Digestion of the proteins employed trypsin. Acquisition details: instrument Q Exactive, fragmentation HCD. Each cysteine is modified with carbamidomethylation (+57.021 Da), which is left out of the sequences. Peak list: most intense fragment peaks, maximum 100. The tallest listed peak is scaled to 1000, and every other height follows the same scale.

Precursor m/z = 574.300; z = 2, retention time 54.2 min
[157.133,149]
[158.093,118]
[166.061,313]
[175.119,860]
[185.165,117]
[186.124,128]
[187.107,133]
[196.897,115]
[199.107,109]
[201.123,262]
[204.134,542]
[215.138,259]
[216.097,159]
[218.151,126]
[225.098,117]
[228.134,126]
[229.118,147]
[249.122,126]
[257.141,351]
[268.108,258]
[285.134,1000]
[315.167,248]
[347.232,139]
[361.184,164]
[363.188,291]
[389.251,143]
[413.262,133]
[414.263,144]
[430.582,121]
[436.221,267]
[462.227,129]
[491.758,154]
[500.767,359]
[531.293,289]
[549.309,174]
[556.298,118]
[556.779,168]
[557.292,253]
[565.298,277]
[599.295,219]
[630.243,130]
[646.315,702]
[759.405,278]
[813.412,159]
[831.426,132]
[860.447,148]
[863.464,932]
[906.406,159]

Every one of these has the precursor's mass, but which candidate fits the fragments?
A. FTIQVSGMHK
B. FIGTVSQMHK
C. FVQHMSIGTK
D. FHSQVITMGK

Answer: D
Matched b and y fragment ions: 2 for A, 1 for B, 1 for C and 8 for D.

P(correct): 0.99
Annotation: 186.12 y2-H2O, 187.11 y2-NH3, 204.13 y2, 215.14 int(IT), 216.10 int(SQ), 225.10 int(HS), 228.13 int(QV), 257.14 a2, 285.13 b2, 315.17 int(SQV), 436.22 y4, 491.76 y9-H2O++, 500.77 y9++, 531.29 y5-H2O, 549.31 y5, 565.30 parent-H2O++, 599.30 b5, 759.41 y7-NH3, 813.41 b7, 863.46 y8